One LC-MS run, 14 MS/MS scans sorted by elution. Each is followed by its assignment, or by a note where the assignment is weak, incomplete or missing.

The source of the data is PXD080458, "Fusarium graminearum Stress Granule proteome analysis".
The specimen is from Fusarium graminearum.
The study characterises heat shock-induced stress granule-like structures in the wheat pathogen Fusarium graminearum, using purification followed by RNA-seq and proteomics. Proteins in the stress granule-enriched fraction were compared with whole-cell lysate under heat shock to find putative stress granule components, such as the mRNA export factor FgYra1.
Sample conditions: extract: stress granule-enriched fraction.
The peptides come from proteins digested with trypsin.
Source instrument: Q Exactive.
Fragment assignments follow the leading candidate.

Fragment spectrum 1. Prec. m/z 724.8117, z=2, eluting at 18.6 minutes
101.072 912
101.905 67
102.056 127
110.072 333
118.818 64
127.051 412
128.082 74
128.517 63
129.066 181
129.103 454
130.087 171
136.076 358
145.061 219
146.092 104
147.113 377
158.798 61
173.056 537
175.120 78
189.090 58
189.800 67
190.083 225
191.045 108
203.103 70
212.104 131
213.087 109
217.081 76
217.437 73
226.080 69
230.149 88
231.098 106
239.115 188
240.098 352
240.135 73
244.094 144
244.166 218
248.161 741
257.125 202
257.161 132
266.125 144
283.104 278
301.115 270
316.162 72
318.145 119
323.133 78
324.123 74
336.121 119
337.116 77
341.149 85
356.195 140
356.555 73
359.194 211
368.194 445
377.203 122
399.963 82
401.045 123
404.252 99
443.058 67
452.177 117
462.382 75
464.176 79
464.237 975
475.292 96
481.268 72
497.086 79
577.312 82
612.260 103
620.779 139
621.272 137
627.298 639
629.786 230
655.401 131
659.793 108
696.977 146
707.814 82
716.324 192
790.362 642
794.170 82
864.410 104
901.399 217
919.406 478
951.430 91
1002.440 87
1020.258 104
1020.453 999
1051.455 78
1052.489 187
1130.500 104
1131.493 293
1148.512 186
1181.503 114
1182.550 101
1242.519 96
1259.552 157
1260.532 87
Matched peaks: y1 = 147.113, y2 = 248.161, y3 = 377.203, y4 = 464.237, y5 = 627.298, y6 = 790.362, y7 = 919.406, y8 = 1020.453, y9 = 1148.512, b2 = 173.056, b3 = 301.115, y1-H2O = 129.103, y1-NH3 = 130.087, y2-H2O = 230.149, y3-H2O = 359.194, y7-H2O = 901.399, y8-H2O = 1002.440, y9-H2O = 1130.500, y9-NH3 = 1131.493, y10-NH3 = 1259.552, y10-H2O++ = 629.786, b3-H2O = 283.104, a2 = 145.061, int TE-CO = 203.103, int TE-H2O = 213.087, int SE = 217.081, int TE = 231.098, int DQ = 244.094, int QQ = 257.125, Q immonium = 101.072, E immonium = 102.056, Y immonium = 136.076
ID: GDQQTEYYSETK
Posterior probability: 0.99
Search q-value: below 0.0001
Observed mass: 1447.609 Da

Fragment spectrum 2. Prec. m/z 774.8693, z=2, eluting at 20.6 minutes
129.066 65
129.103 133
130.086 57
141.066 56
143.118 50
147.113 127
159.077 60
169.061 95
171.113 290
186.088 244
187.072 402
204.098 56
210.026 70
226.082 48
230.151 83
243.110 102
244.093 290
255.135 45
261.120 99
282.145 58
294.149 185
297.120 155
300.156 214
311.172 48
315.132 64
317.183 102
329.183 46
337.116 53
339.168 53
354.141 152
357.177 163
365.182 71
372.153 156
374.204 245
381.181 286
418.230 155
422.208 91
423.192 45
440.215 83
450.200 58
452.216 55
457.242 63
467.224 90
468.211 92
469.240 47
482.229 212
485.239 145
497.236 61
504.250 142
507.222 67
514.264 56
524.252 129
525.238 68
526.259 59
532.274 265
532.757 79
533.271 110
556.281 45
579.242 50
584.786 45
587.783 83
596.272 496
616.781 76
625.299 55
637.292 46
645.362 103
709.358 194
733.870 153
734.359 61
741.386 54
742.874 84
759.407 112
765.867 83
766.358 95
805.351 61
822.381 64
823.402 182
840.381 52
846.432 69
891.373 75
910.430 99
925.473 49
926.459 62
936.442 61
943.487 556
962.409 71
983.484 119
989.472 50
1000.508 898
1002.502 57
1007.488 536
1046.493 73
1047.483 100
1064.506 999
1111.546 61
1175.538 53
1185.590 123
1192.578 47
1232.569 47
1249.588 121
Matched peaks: y1 = 147.113, y2 = 294.149, y3 = 381.181, y4 = 482.229, y5 = 596.272, y6 = 709.358, y7 = 823.402, y8 = 910.430, y9 = 1007.488, y9++ = 504.250, y10 = 1064.506, y10++ = 532.757, y12 = 1249.588, y12++ = 625.299, b2 = 171.113, b3 = 300.156, b4 = 357.177, b5 = 485.239, b9 = 840.381, y1-H2O = 129.103, y1-NH3 = 130.086, y2-CH4SO = 230.151, y3-CH4SO = 317.183, y4-CH4SO = 418.230, y5-CH4SO = 532.274, y5-NH3 = 579.242, y6-CH4SO = 645.362, y8-CH4SO = 846.432, y9-CH4SO = 943.487, y9-H2O = 989.472, y10-CH4SO = 1000.508, y10-H2O = 1046.493, y10-NH3 = 1047.483, y11-NH3 = 1175.538, y11-H2O++ = 587.783, y12-CH4SO = 1185.590, y12-NH3 = 1232.569, y12-NH3++ = 616.781, b3-H2O = 282.145, b4-H2O = 339.168, b5-H2O = 467.224, b5-NH3 = 468.211, b6-H2O = 524.252, b6-NH3 = 525.238, b9-H2O = 822.381, b10-NH3 = 936.442, a2 = 143.118, a4 = 329.183, a5 = 457.242, prec-CH4SO++ = 742.874, prec-H2O++ = 765.867, prec-NH3++ = 766.358, int GE-CO = 159.077, int GE-H2O = 169.061, int GQ = 186.088, int GE = 187.072, int GEG-H2O = 226.082, int GQG = 243.110, int GEG = 244.093, int EGQ-H2O = 297.120, int EGQ = 315.132, int GEGQ = 372.153, int PSNIN = 526.259
ID: LGEGQGPSNINTSM(+15.99)K
Posterior probability: 0.99
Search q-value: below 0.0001
Observed mass: 1547.724 Da

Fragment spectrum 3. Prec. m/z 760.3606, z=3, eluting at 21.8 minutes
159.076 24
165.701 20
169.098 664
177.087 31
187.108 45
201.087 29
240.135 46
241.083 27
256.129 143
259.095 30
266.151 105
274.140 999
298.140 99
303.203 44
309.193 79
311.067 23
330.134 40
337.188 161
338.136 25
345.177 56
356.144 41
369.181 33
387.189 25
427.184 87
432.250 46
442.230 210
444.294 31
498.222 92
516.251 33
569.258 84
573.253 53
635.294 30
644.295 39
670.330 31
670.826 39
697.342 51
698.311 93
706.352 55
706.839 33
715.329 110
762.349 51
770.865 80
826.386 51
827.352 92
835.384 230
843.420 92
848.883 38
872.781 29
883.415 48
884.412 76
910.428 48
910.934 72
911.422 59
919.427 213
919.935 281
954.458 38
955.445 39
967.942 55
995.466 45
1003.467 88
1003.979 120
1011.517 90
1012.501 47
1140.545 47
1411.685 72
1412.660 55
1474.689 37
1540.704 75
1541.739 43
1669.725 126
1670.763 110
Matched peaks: y2 = 177.087, y3 = 274.140, y4 = 345.177, y5 = 442.230, b3 = 387.189, b5 = 573.253, b6 = 644.295, b7 = 715.329, b8 = 843.420, b10 = 1011.517, b11 = 1140.545, b12++ = 635.294, b13++ = 670.826, b14 = 1411.685, b14++ = 706.352, b15 = 1540.704, b15++ = 770.865, b16 = 1669.725, b16++ = 835.384, b18++ = 919.427, b19++ = 967.942, b20++ = 1003.467, y2-H2O = 159.076, y3-H2O = 256.129, b2-H2O = 240.135, b3-H2O = 369.181, b4-NH3 = 427.184, b7-NH3 = 698.311, b8-NH3 = 826.386, b14-H2O++ = 697.342, b15-NH3++ = 762.349, b18-H2O++ = 910.428, int PA = 169.098, int EA = 201.087, int EE-H2O = 241.083, int EE = 259.095, int PAP = 266.151, int PAE = 298.140, int PAPA = 337.188, int EEP-H2O = 338.136, int EEP = 356.144, int PAEEA = 498.222, int PAEEAA = 569.258, b18-H2O++ isotope = 910.934, b18++ isotope = 919.935
ID: KEEGEAAKPAEEAAEEPAPAPAS
Posterior probability: 0.99
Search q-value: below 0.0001
Observed mass: 2278.060 Da

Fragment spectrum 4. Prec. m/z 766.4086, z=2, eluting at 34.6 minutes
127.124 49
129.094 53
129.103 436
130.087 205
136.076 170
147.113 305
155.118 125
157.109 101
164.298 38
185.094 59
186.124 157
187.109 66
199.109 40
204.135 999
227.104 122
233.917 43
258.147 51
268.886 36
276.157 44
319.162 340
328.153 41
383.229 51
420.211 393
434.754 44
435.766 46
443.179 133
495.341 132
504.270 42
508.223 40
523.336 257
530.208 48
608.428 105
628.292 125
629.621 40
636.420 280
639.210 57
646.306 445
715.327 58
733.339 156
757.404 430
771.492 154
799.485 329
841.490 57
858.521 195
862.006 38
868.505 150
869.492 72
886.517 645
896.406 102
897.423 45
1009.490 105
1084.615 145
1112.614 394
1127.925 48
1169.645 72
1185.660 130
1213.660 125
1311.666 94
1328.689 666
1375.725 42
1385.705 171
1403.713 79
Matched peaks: y1 = 147.113, y2 = 204.135, y3 = 319.162, y4 = 420.211, y6 = 646.306, y7 = 733.339, y8 = 896.406, y9 = 1009.490, y13 = 1375.725, b5 = 523.336, b6 = 636.420, b7 = 799.485, b8 = 886.517, b10 = 1112.614, b11 = 1213.660, b12 = 1328.689, b13 = 1385.705, y1-H2O = 129.103, y1-NH3 = 130.087, y2-H2O = 186.124, y2-NH3 = 187.109, y6-H2O = 628.292, y7-H2O = 715.327, b8-H2O = 868.505, b8-NH3 = 869.492, b8-H2O++ = 434.754, b12-NH3 = 1311.666, a5 = 495.341, a6 = 608.428, a7 = 771.492, a8 = 858.521, a10 = 1084.615, a11 = 1185.660, prec-H2O++ = 757.404, int SP = 185.094, int PE-CO = 199.109, int PE = 227.104, int PET = 328.153, int PETD = 443.179, Y immonium = 136.076
ID: RGPLVIYSPETDGK
Posterior probability: 0.99
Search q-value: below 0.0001
Observed mass: 1530.803 Da

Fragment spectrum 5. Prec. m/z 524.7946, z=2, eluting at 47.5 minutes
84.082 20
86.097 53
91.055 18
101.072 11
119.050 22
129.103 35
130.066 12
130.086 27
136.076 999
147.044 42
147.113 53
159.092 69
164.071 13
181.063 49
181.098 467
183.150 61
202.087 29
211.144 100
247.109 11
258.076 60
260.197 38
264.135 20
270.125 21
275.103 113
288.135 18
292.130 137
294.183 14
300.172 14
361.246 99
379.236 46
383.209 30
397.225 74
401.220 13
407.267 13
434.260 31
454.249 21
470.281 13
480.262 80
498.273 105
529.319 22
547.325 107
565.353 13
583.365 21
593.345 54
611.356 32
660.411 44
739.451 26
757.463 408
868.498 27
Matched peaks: y1 = 147.113, y2 = 260.197, y3 = 361.246, y4 = 547.325, y5 = 660.411, y6 = 757.463, y6++ = 379.236, b2 = 292.130, y1-H2O = 129.103, y1-NH3 = 130.086, y4-H2O = 529.319, y6-H2O = 739.451, y7-NH3 = 868.498, y7-H2O++ = 434.260, b2-NH3 = 275.103, a2 = 264.135, int PL-CO = 183.150, int PL = 211.144, int WT-H2O = 270.125, int WT = 288.135, int LW = 300.172, int LWT-H2O = 383.209, int PLW = 397.225, int LWT = 401.220, int PLWT = 498.273, int PLWTL = 611.356, K-NH3 immonium = 84.082, L/I immonium = 86.097, Q immonium = 101.072, Y immonium = 136.076, W immonium = 159.092
ID: YQPLWTLK
Posterior probability: 0.99
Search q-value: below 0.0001
Observed mass: 1047.575 Da

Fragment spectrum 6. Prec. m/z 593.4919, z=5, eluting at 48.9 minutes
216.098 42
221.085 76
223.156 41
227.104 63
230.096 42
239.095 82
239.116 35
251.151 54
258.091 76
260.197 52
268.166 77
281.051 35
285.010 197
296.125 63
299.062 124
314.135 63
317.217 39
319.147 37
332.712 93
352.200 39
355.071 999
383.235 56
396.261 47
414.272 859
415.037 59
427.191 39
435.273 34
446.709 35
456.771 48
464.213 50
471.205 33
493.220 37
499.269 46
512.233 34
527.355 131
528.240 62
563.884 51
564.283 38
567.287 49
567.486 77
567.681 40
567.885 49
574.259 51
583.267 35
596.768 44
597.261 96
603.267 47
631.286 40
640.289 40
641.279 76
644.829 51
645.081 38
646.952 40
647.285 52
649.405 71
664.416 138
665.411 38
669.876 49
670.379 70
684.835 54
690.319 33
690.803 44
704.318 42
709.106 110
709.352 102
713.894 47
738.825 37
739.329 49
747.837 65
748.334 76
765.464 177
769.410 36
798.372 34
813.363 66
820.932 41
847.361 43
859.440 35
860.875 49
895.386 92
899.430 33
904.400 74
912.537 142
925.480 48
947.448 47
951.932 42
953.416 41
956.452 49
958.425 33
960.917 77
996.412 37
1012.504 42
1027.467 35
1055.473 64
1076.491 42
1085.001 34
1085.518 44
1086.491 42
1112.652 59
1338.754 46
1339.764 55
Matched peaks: y2 = 260.197, y3 = 317.217, y4 = 414.272, y5 = 527.355, y6 = 664.416, y6++ = 332.712, y7 = 765.464, y7++ = 383.235, y8 = 912.537, y8++ = 456.771, y10 = 1112.652, y12 = 1338.754, y12++ = 669.876, y15++ = 820.932, y27^5 = 567.287, b11++ = 512.233, b16++ = 813.363, b19+++ = 646.952, y4-H2O = 396.261, b19-H2O++ = 960.917, int IPG = 268.166, int SPE-H2O = 296.125, int SPE = 314.135, int THI = 352.200, int PC(+57.02)GGV = 471.205, int LFTH = 499.269, y27^5 isotope = 567.486, b19+++ isotope = 647.285, y12++ isotope = 670.379, y12 isotope = 1339.764
ID: MPC(+57.02)GGVGHGGLYHSQSPESLFTHIPGLK
Posterior probability: 0.90
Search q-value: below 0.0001
Observed mass: 2962.423 Da

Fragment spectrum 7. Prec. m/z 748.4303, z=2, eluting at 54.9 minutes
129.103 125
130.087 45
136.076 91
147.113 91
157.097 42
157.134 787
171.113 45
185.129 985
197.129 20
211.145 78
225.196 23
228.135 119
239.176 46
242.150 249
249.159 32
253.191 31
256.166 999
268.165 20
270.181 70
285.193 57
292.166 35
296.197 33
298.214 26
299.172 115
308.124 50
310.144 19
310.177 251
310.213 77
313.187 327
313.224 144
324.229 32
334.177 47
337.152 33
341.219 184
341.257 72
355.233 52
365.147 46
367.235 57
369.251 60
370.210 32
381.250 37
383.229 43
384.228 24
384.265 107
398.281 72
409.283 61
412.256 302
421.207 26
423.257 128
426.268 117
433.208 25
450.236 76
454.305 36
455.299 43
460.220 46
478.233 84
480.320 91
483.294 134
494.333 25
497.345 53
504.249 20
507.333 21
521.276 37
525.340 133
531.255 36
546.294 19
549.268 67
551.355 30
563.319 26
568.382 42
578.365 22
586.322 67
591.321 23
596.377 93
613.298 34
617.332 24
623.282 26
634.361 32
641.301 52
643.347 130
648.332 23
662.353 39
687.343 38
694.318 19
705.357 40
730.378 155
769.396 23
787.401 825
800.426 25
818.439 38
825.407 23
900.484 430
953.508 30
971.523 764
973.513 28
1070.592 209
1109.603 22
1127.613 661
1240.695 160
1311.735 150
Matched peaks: y1 = 147.113, y2 = 310.177, y3 = 423.257, y4 = 586.322, y5 = 643.347, y6 = 730.378, y7 = 787.401, y8 = 900.484, y9 = 971.523, y10 = 1070.592, y11 = 1127.613, y12 = 1240.695, y13 = 1311.735, b2 = 185.129, b3 = 256.166, b4 = 369.251, b5 = 426.268, b6 = 525.340, b7 = 596.377, y1-H2O = 129.103, y1-NH3 = 130.087, y2-H2O = 292.166, y7-H2O = 769.396, y9-H2O = 953.508, y11-H2O = 1109.603, b6-H2O = 507.333, b7-H2O = 578.365, a2 = 157.134, a4 = 341.257, a6 = 497.345, a7 = 568.382, int GV = 157.097, int LG = 171.113, int GVA = 228.135, int ALG = 242.150, int LGV = 270.181, int IAL = 298.214, int SGY = 308.124, int GYL = 334.177, int ALGV = 341.219, int IALG = 355.233, int GSGY = 365.147, int SGYL = 421.207, Y immonium = 136.076
ID: AIALGVAIGSGYLYK
Posterior probability: 0.99
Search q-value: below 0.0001
Observed mass: 1494.846 Da

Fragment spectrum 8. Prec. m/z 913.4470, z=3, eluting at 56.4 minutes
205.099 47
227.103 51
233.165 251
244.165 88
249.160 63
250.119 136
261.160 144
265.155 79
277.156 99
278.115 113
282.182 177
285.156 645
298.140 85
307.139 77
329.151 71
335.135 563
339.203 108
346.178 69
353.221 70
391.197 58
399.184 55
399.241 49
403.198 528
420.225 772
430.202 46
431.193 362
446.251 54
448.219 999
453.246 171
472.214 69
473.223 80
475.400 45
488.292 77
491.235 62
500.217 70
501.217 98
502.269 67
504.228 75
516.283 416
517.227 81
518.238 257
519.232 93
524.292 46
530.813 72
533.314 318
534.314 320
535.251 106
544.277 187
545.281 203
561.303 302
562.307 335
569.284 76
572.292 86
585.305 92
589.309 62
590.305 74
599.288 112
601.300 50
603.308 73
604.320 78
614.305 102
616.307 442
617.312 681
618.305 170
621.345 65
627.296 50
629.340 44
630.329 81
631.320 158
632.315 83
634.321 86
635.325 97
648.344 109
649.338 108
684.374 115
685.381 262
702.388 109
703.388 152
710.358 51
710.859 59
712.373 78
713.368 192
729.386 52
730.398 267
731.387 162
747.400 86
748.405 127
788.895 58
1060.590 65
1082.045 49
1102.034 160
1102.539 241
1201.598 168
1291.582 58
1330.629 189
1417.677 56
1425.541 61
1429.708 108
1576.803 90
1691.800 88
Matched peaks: y2 = 244.165, y7 = 730.398, y10++ = 544.277, y12 = 1201.598, y12++ = 601.300, y13 = 1330.629, y14 = 1429.708, y15++ = 788.895, y16 = 1691.800, y21++ = 1102.034, b2 = 261.160, a2 = 233.165, y21++ isotope = 1102.539
ID: LFTSSPEATLDFVEGGGHYLSATNPK
Posterior probability: 0.90
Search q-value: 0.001
Observed mass: 2737.319 Da

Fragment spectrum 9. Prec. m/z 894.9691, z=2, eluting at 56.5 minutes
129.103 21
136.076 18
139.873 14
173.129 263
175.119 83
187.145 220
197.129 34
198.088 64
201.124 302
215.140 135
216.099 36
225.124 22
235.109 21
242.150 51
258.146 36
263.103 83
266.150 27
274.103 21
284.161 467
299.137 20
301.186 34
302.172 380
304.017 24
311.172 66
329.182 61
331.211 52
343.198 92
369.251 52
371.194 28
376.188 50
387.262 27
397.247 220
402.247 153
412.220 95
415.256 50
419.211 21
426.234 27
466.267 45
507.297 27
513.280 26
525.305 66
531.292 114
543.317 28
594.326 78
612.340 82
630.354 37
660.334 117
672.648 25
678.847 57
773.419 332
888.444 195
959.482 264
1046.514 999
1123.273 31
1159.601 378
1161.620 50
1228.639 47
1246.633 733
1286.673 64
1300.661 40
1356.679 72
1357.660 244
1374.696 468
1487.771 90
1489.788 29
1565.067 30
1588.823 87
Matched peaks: y1 = 175.119, y3 = 331.211, y4 = 402.247, y5 = 531.292, y6 = 660.334, y7 = 773.419, y8 = 888.444, y9 = 959.482, y10 = 1046.514, y11 = 1159.601, y12 = 1246.633, y13 = 1374.696, y14 = 1487.771, y15 = 1588.823, b2 = 201.124, b3 = 302.172, b4 = 415.256, b5 = 543.317, b6 = 630.354, y5-H2O = 513.280, y13-H2O = 1356.679, y13-NH3 = 1357.660, y13-H2O++ = 678.847, b3-H2O = 284.161, b4-H2O = 397.247, b5-H2O = 525.305, b6-H2O = 612.340, a2 = 173.129, a4 = 387.262, int TI-CO = 187.145, int TI-H2O = 197.129, int QS-H2O = 198.088, int TI = 215.140, int QS = 216.099, int IQ = 242.150, int SAD = 274.103, int IQS-H2O = 311.172, int IQS = 329.182, int TIQ = 343.198
ID: TVTIQSISADIEEAGVR
Posterior probability: 0.99
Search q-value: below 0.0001
Observed mass: 1787.924 Da

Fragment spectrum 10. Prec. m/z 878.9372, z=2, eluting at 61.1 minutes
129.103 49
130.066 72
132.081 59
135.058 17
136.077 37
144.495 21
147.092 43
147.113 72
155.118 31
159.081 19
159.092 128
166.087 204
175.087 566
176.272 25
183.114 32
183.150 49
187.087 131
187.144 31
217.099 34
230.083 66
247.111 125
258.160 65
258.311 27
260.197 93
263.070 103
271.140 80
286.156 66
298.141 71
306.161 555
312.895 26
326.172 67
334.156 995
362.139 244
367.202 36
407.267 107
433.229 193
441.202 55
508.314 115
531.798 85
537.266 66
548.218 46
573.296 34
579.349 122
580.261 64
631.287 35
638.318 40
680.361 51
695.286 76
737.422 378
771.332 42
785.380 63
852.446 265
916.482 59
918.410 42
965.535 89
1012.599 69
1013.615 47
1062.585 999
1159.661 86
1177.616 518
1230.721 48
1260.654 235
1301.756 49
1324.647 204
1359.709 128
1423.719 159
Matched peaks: y1 = 147.113, y2 = 260.197, y3 = 407.267, y4 = 508.314, y5 = 579.349, y7 = 737.422, y8 = 852.446, y9 = 965.535, y10 = 1062.585, y10++ = 531.798, y11 = 1177.616, y12 = 1324.647, y13 = 1423.719, b2 = 334.156, b3 = 433.229, b4 = 580.261, b5 = 695.286, y1-H2O = 129.103, y12-CH4SO = 1260.654, y13-CH4SO = 1359.709, b5-CH4SO = 631.287, a2 = 306.161, int VM(+15.99) = 247.111, int WV-CO = 258.160, int M(+15.99)D = 263.070, int WV = 286.156, int DPI = 326.172, int VM(+15.99)D = 362.139, int DPID = 441.202, int WVM(+15.99)D = 548.218, W immonium = 159.092
ID: FWVM(+15.99)DPIDGTATFLK
Posterior probability: 0.99
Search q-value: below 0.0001
Observed mass: 1755.860 Da

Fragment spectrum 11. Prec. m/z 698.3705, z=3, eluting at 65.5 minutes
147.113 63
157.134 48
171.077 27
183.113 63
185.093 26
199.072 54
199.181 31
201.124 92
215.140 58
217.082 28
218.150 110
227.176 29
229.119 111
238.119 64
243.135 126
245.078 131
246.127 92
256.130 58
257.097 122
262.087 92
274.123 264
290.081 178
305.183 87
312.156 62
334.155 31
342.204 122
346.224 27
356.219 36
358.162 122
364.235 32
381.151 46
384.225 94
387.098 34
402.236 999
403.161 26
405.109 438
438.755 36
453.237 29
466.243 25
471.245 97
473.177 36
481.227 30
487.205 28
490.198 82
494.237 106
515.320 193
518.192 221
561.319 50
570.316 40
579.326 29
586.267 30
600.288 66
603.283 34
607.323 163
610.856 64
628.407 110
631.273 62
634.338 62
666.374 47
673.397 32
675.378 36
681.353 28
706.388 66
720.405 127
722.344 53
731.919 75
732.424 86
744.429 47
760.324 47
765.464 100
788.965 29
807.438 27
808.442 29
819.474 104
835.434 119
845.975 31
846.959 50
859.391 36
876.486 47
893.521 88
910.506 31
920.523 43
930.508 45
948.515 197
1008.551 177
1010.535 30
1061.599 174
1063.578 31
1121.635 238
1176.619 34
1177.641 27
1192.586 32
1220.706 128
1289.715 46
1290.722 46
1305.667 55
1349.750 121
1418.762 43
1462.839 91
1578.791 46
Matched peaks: y1 = 147.113, y2 = 218.150, y3 = 305.183, y4 = 402.236, y5 = 515.320, y6 = 628.407, y7 = 765.464, y8 = 893.521, y9 = 1008.551, y10 = 1121.635, y10++ = 561.319, y11 = 1220.706, y11++ = 610.856, y12 = 1349.750, y12++ = 675.378, y13 = 1462.839, y13++ = 731.919, y15++ = 845.975, b2 = 274.123, b4 = 518.192, b5 = 631.273, b13 = 1578.791, y2-NH3 = 201.124, y4-H2O = 384.225, y8-NH3++ = 438.755, y12-H2O++ = 666.374, a2 = 246.127, a4 = 490.198, a5 = 603.283, int PS = 185.093, int IL-CO = 199.181, int LE-CO = 215.140, int ED-CO = 217.082, int IL = 227.176, int DI = 229.119, int PSA-H2O = 238.119, int LE = 243.135, int ED = 245.078, int PSA = 256.130, int C(+57.02)E-CO = 262.087, int C(+57.02)E = 290.081, int DIL = 342.204, int ILE = 356.219, int EDI = 358.162, int HLI = 364.235, int DQH = 381.151, int C(+57.02)ED-H2O = 387.098, int C(+57.02)ED = 405.109, int EDIL = 471.245, int LDQH = 494.237, y13++ isotope = 732.424
ID: IC(+57.02)EDILEVLDQHLIPSAK
Posterior probability: 0.99
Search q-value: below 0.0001
Observed mass: 2092.090 Da

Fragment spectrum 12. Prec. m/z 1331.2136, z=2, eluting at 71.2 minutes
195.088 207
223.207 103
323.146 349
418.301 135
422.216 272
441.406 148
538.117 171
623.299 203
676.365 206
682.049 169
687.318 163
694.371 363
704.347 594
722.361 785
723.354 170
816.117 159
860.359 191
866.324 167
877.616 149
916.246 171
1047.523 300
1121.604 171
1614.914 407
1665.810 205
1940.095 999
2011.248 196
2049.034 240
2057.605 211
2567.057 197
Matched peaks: y16 = 1614.914, y19 = 1940.095, b2 = 195.088, b3 = 323.146, b4 = 422.216, b6 = 623.299, b7 = 722.361, b10 = 1047.523, y14-NH3++ = 694.371, b7-H2O = 704.347
ID: GHQVNSVPEVPLVIDSAVFEAAAIAK
Posterior probability: 0.60
Alternative assignments: none of these - 0.40
Observed mass: 2660.413 Da

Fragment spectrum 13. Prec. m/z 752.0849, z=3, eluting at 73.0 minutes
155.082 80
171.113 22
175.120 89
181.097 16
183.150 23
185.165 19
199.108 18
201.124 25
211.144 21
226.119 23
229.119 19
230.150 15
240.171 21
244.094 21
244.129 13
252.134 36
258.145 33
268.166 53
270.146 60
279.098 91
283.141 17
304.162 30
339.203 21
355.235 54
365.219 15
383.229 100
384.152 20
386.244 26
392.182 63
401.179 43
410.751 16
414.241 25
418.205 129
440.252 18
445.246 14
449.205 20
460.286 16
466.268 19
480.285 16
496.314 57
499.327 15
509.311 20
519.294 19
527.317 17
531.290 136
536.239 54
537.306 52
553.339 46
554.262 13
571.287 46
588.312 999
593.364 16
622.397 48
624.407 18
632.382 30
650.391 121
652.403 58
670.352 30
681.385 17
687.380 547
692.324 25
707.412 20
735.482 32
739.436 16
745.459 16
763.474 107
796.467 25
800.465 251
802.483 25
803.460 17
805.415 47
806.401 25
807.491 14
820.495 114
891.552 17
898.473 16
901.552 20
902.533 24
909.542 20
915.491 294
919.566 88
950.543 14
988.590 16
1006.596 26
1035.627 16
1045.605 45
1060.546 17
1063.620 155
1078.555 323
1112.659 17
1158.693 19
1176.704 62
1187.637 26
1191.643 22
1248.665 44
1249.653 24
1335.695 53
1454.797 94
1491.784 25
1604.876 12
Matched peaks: y1 = 175.120, y2 = 304.162, y3 = 418.205, y4 = 531.290, y5 = 588.312, y6 = 687.380, y7 = 800.465, y8 = 915.491, y9 = 1078.555, y10 = 1191.643, y11 = 1248.665, y12 = 1335.695, y14 = 1491.784, y15 = 1604.876, b2 = 155.082, b3 = 268.166, b4 = 365.219, b5 = 466.268, b6 = 537.306, b7 = 650.391, b8 = 763.474, b9 = 820.495, b10 = 919.566, b11 = 1006.596, b12 = 1063.620, b13 = 1176.704, b15 = 1454.797, y3-NH3 = 401.179, y5-NH3 = 571.287, y6-NH3 = 670.352, y8-NH3 = 898.473, y9-H2O = 1060.546, b6-H2O = 519.294, b7-H2O = 632.382, b8-H2O = 745.459, b9-H2O = 802.483, b10-H2O = 901.552, b11-H2O = 988.590, b12-H2O = 1045.605, b13-H2O = 1158.693, a3 = 240.171, a6 = 509.311, a7 = 622.397, a8 = 735.482, a12 = 1035.627, int IG = 171.113, int PT-H2O = 181.097, int PL-CO = 183.150, int PT = 199.108, int DL-CO = 201.124, int PL = 211.144, int GVS-H2O = 226.119, int DL = 229.119, int NE = 244.094, int GVS = 244.129, int PTA-H2O = 252.134, int SGI = 258.145, int PTA = 270.146, int YD = 279.098, int AIIG = 355.235, int LPTA = 383.229, int IYD = 392.182, int GIYD = 449.205, int PLPTA = 480.285, int PTAII = 496.314, int PTAIIG = 553.339, int PLPTAI = 593.364
ID: GPLPTAIIGVSGIYDLVGLNER
Posterior probability: 0.99
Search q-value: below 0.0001
Observed mass: 2253.233 Da

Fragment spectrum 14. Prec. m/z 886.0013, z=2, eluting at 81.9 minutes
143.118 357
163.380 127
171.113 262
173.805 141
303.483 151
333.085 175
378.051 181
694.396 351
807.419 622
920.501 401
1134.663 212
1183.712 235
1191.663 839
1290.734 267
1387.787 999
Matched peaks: y7 = 807.419, y8 = 920.501, y11 = 1191.663, y12 = 1290.734, y13 = 1387.787, y13++ = 694.396, b2 = 171.113, a2 = 143.118
ID: GIVNPVGTILSVAMMLR
Posterior probability: 0.90
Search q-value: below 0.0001
Observed mass: 1769.988 Da